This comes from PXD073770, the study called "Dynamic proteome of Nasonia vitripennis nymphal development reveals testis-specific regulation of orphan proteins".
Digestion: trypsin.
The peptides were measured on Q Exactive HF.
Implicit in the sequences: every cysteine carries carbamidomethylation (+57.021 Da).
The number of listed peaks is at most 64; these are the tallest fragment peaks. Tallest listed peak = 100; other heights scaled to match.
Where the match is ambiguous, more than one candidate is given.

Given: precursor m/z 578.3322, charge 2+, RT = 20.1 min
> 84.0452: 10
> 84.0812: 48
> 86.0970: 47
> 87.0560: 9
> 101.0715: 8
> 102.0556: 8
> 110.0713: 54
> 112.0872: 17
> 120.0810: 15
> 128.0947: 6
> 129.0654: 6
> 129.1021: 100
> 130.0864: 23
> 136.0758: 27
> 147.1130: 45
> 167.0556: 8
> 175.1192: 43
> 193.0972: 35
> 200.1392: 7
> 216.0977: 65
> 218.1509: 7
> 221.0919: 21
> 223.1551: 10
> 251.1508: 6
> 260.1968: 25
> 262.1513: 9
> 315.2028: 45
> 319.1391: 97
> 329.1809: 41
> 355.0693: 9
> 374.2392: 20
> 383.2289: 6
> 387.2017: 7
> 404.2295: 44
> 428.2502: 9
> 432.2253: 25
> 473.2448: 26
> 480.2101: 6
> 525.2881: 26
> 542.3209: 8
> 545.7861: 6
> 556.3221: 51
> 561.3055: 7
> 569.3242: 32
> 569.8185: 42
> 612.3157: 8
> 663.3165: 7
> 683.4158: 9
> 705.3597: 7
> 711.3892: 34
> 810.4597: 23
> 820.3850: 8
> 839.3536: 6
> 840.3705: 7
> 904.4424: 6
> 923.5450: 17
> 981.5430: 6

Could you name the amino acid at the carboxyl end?
Arginine, i.e. R.

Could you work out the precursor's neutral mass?
Multiplying (m/z − 1.00728) by 2 gives a neutral mass of 1154.650 Da.

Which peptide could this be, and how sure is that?
TNLVVRPNSR (confidence 99%)

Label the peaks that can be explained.
L/I immonium 86.0970, N immonium 87.0560, R-NH3 immonium 112.0872, y1 175.1192, b2 216.0977, y2 262.1513, b3 329.1809, b4 428.2502, y4 473.2448, prec-H2O^2 569.3242, prec-NH3^2 569.8185, y5-NH3 612.3157, b6 683.4158, y6-NH3 711.3892, y7-NH3 810.4597, y8-NH3 923.5450, b9 981.5430

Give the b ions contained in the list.
b2, b3, b4, b6 and b9.

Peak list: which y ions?
y1, y2 and y4.

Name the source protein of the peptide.
Glucose-methanol-choline oxidoreductase N-terminal domain-containing protein (A0A7M7QMT9), residues 263 to 272.

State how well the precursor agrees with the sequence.
The calculated m/z comes out at 578.3333, for an error of -1.9 ppm.